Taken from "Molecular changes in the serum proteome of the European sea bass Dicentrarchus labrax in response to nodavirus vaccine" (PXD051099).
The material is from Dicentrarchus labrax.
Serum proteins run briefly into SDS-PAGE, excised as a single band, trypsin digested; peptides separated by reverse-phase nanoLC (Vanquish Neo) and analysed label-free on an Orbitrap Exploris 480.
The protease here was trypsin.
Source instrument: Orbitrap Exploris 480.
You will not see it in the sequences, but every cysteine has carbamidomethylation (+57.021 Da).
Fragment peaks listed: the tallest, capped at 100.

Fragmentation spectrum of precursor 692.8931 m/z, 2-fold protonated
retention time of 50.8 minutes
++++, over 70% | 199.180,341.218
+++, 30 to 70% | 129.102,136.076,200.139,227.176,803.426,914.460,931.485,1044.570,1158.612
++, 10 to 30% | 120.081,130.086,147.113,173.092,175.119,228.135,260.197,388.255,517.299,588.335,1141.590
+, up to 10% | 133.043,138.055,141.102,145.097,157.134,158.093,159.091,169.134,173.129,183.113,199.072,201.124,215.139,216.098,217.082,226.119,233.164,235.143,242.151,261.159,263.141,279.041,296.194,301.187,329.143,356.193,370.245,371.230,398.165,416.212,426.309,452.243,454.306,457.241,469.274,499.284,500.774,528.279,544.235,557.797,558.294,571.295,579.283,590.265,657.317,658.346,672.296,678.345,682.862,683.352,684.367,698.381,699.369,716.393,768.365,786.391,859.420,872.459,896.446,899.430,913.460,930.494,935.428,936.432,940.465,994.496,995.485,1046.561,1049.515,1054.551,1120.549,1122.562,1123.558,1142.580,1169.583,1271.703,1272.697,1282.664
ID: IINLQSQAEQLK (near certain)
Modified residues: none; Chemical formula: C60H105N17O20; Calculated monoisotopic mass: 1383.7722 Da; Explained intensity: 67%; Order not shown by the fragments: none
Matched peaks:
m/z 199.180: a2
m/z 341.218: b3
m/z 1158.612: y10
m/z 803.426: y7
m/z 931.485: y8
m/z 227.176: b2
m/z 200.139: internal IN-CO
m/z 129.102: y1-H2O
m/z 914.460: y8-NH3
m/z 1044.570: y9
m/z 228.135: internal IN
m/z 147.113: y1
m/z 588.335: y5
m/z 517.299: y4
m/z 1141.590: y10-NH3
m/z 388.255: y3
m/z 130.086: y1-NH3
m/z 260.197: y2
m/z 716.393: y6
m/z 356.193: internal NLQ
m/z 329.143: internal QAE
m/z 454.306: b4
m/z 216.098: internal QS
m/z 371.230: y3-NH3
m/z 426.309: a4
m/z 1272.697: y11 iso1
m/z 699.369: y6-NH3
m/z 1271.703: y11
m/z 242.151: internal LQ
m/z 370.245: y3-H2O
m/z 571.295: y10-NH3^2
m/z 698.381: y6-H2O
m/z 469.274: internal INLQ
m/z 499.284: y4-H2O
m/z 457.241: y8-H2O^2